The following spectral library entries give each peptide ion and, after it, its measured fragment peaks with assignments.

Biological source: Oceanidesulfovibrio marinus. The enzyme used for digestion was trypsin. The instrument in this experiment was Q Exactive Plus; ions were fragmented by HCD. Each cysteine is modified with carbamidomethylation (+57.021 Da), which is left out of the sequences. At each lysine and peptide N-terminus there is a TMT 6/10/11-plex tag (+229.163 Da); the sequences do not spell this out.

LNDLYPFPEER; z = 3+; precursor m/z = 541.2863
119.049 <5>
120.081 <3> = imm F
136.076 <100> = imm Y
158.092 <1> = y1-17
175.053 <1>
175.119 <13> = y1
217.133 <27> = internal PF-28
227.102 <3> = internal PE
230.170 <3> = cleaved tag
245.128 <10> = internal PF
255.097 <1>
265.632 <5> = y4^2
269.124 <1>
287.135 <2> = y2-17
304.161 <15> = y2
339.166 <1> = y5^2
343.254 <3> = b1
356.144 <3> = internal PEE
376.275 <3>
387.692 <6> = y6^2
433.204 <1> = y3
442.322 <6>
457.296 <5> = b2
470.224 <2>
490.318 <1>
500.337 <1>
504.333 <1>
513.229 <7> = y4-17
530.256 <41> = y4
571.321 <3>
572.323 <78> = b3
657.412 <2> = a4
677.324 <7> = y5
684.406 <1>
685.407 <46> = b4
757.352 <1> = y6-17
774.377 <47> = y6
820.477 <4> = a5
848.470 <13> = b5
937.441 <2> = y7
Confidence in the match: secure, 99%

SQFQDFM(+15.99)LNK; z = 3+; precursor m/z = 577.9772
101.071 <4> = imm Q
120.081 <100> = imm F
167.055 <4>
214.086 <10>
221.084 <3>
230.170 <23> = cleaved tag
233.131 <7>
235.107 <6>
239.094 <9>
240.094 <4>
244.092 <7> = internal QD
285.009 <6>
296.667 <4>
299.061 <7>
305.181 <4>
317.201 <4> = b1
355.069 <16>
356.069 <20>
357.066 <6>
360.696 <4>
376.275 <30> = y1
391.160 <3> = internal FQD
409.697 <4>
418.210 <9>
445.260 <25> = b2
473.291 <9> = y2-17
490.318 <56> = y2
501.286 <5>
556.642 <10> = precursor-64^3
564.332 <3> = a3
575.302 <3> = b3-17
592.328 <18> = b3
603.402 <45> = y3
686.439 <11> = y4-64
720.386 <11> = b4
750.439 <7> = y4
818.384 <4> = b5-17
835.414 <49> = b5
837.433 <3>
982.482 <11> = b6
Confidence in the match: secure, 99%

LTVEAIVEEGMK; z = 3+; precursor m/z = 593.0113
102.055 <1> = imm E
120.081 <1>
149.045 <3>
167.055 <5>
220.517 <1>
221.084 <7>
225.042 <1>
229.118 <2>
230.170 <3> = cleaved tag
239.095 <17>
268.978 <4>
281.050 <3>
285.009 <27>
299.061 <19>
303.020 <3>
336.708 <1>
344.976 <3>
355.069 <100>
372.228 <2>
373.080 <6>
376.275 <7> = y1
400.983 <1>
415.036 <4>
418.994 <6>
428.769 <1>
507.315 <3> = y2
564.337 <7> = y3
672.413 <3> = b4
693.380 <3> = y4
743.449 <9> = b5
822.422 <3> = y5
856.533 <5> = b6
Confidence in the match: secure, 99%

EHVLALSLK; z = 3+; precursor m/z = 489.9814
110.071 <4> = imm H
120.081 <6>
122.336 <3>
157.133 <8> = internal LA-28
173.128 <9> = internal LS-28
175.119 <13>
185.128 <9> = internal LA
185.165 <3>
201.123 <7> = internal LS
220.916 <4>
230.170 <25> = cleaved tag
234.641 <9>
248.181 <4>
248.639 <25> = b2^2
284.176 <10>
298.173 <66> = b3^2
340.717 <17>
354.715 <68> = b4^2
359.212 <10> = b1
376.275 <73> = y1
377.237 <2>
390.234 <64> = b5^2
401.983 <4>
419.995 <7>
468.272 <12> = a2
481.286 <7> = b7-18^2
495.268 <3>
496.271 <100> = b2
558.379 <4> = y3-18
561.358 <4>
567.343 <5> = a3
575.388 <4>
576.391 <85> = y3
595.339 <57> = b3
689.475 <25> = y4
708.423 <12> = b4
760.512 <29> = y5
779.460 <15> = b5
820.469 <4>
873.599 <4> = y6
Confidence in the match: secure, 99%

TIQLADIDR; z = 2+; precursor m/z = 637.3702
102.055 <11>
110.071 <12>
115.087 <13>
136.076 <12>
158.092 <12> = y1-17
175.119 <100> = y1
177.087 <16>
213.087 <9>
220.251 <10>
230.170 <48> = cleaved tag
248.180 <14>
273.118 <10> = y2-17
289.161 <13>
331.217 <19> = b1
343.254 <9>
376.275 <15>
403.229 <58> = y3
444.301 <12> = b2
460.275 <9>
524.273 <23>
530.349 <9>
572.360 <16> = b3
573.359 <16>
585.782 <21>
598.279 <10>
604.817 <92>
615.798 <48>
628.862 <9> = precursor-17^2
668.317 <10>
685.444 <8> = b4
691.396 <21>
692.400 <28>
871.509 <41> = b6
943.520 <9> = y8
950.483 <8>
1079.529 <9>
1099.620 <16> = b8
1116.608 <10>
1118.619 <12>
1119.614 <21>
Confidence in the match: secure, 99%